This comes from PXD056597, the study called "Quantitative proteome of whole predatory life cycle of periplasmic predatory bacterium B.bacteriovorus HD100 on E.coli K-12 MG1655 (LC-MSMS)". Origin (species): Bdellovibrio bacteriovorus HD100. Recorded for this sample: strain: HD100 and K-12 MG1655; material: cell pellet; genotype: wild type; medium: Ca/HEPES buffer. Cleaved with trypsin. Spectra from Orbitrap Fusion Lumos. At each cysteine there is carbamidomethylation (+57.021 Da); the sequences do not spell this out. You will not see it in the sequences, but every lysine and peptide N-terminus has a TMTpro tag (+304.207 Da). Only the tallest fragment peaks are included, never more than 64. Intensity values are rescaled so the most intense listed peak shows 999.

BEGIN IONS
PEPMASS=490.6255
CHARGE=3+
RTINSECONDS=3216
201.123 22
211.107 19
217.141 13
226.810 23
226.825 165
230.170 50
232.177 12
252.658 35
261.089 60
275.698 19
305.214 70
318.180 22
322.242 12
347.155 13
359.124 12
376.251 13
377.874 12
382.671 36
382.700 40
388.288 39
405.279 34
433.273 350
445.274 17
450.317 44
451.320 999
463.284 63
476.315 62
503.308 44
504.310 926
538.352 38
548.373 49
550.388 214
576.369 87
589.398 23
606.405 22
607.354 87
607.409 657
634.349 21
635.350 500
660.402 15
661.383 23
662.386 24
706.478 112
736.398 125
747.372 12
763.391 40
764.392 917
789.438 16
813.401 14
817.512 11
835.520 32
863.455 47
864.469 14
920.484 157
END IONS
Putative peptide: QAMEVGVK
Certainty: very high, 99%
PTMs: only the fixed ones
Chemical formula: C52[13C]14H114N12[15N]4O18S
Error: -1.5 ppm
Intensity explained: 84%
Backbone bonds with an ion: 7 of 7
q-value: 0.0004
From protein: Aconitate hydratase A (leuC, Q6MJJ3)
Species: Bdellovibrio bacteriovorus
Precursor neutral mass: 1468.855 Da
Residues whose order the peaks leave open: none
Marked peaks:
mz,ion
261.089,internal ME
275.698,y2++
305.214,tag ion
405.279,a1+
433.273,b1+
451.320,y1+
476.315,a2+
504.310,b2+
550.388,y2+
589.398,y3-H2O+
607.354,a3+
607.409,y3+
635.350,b3+
706.478,y4+
736.398,a4+
747.372,b4-NH3+
764.392,b4+
817.512,y5-H2O+
835.520,y5+
863.455,b5+
920.484,b6+